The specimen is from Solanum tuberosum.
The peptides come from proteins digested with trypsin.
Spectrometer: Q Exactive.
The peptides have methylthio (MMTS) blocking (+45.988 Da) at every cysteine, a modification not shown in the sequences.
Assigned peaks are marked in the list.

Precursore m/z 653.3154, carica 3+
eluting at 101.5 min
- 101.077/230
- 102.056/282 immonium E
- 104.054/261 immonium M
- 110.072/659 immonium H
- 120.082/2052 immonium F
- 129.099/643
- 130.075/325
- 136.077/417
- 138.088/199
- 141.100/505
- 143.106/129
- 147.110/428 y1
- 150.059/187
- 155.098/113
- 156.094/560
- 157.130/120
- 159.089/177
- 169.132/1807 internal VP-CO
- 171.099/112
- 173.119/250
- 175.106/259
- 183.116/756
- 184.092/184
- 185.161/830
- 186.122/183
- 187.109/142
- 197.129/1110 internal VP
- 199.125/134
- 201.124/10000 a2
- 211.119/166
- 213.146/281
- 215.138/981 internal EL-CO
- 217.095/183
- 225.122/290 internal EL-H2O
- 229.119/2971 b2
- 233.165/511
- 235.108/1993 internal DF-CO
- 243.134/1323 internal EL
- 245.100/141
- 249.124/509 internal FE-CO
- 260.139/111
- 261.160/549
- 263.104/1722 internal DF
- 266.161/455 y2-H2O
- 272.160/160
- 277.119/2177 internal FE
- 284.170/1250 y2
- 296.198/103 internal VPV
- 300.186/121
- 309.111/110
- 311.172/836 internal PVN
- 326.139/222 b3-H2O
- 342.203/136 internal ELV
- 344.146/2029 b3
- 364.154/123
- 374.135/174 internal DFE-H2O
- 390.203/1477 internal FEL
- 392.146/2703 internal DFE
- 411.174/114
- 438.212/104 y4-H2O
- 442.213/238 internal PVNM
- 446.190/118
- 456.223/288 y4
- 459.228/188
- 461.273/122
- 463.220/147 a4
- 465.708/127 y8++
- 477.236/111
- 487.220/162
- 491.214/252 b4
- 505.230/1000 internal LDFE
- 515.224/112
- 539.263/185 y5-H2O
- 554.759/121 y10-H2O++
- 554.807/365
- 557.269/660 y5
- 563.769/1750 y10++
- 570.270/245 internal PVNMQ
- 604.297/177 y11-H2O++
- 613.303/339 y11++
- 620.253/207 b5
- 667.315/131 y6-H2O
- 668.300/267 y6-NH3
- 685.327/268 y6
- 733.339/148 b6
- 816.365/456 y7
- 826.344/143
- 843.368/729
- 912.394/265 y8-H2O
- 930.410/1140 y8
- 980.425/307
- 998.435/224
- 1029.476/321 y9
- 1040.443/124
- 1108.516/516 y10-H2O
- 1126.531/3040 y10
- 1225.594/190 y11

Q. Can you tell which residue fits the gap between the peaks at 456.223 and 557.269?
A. The interval measures 101.046 and matches threonine (T), residue mass 101.048.

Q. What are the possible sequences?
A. DLDFELVPVNMQTGDHK
Certainty: 99%

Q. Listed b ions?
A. b2, b3, b4, b5 and b6.

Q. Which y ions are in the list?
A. y1, y2, y4, y5, y6, y7, y8, y9, y10 and y11.

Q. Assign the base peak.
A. For m/z 201.124, the assignment is a2: the first 2 residues (DL), charge 1+, minus CO.